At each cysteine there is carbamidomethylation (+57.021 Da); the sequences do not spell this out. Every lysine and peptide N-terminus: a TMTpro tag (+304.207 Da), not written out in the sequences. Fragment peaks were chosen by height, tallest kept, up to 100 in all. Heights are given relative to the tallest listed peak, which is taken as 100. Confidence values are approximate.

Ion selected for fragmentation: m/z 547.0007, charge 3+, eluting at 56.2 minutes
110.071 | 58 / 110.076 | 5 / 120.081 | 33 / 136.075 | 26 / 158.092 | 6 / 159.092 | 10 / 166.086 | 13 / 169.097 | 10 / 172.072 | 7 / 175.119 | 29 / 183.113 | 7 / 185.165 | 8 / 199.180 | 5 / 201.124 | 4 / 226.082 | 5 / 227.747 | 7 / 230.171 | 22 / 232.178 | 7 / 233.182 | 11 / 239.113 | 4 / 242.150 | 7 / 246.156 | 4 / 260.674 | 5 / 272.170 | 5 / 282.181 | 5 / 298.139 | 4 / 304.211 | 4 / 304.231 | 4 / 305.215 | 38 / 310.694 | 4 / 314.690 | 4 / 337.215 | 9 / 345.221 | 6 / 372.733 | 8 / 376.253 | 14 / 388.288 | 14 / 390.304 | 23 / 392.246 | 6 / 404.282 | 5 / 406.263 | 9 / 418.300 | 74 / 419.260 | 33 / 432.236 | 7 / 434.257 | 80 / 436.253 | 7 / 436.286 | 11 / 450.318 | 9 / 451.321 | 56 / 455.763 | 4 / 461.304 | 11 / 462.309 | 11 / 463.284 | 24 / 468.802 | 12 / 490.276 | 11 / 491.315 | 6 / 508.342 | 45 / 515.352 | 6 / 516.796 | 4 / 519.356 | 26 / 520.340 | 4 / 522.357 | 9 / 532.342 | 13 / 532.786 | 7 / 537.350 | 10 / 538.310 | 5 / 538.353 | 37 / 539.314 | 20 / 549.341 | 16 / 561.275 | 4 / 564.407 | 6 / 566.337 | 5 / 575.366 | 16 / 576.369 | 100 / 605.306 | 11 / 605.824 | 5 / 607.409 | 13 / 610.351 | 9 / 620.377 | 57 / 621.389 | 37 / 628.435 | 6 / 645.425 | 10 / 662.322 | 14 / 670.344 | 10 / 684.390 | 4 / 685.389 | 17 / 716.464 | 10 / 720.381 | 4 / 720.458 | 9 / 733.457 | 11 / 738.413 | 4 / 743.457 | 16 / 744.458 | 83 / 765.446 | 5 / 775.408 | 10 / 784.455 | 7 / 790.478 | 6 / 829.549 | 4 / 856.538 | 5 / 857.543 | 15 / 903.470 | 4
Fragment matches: {"451.321": "y1 +K", "508.342": "y2 +G", "607.409": "y3 +V", "304.211": "y3++", "436.253": "b1 +M", "549.341": "b2 +L", "620.377": "b3 +A", "733.457": "b4 +L", "790.478": "b5 +G", "491.315": "y2-NH3", "305.215": "whole tag"}
Shortlist:
- MLALGNQVGK (prob. 90%)
Molecular formula: C60[13C]14H129N15[15N]4O19S | Mass error: +1.1 ppm | Intensity explained: 17% | Bonds covered: 8 of 9 | Source protein: Polycomb protein EED (EED, O75530) | Residues: 376-385 | Species: Homo sapiens | Neutral mass: 1637.980 Da
Another precursor seems to contribute: AYAQQLTEWAR (3+, m/z 547.63): y1 175.119, y2 246.156, y3 432.236, b2 539.314, y4 561.275, b3 610.351, y5 662.322, b4 738.413, y6 775.408, y7 903.470

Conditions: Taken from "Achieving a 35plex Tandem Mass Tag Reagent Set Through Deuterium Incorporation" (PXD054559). The sample under study is from Homo sapiens. Recorded for this sample: material: cells. The proteins underwent trypsin digestion. The data were collected using HCD fragmentation.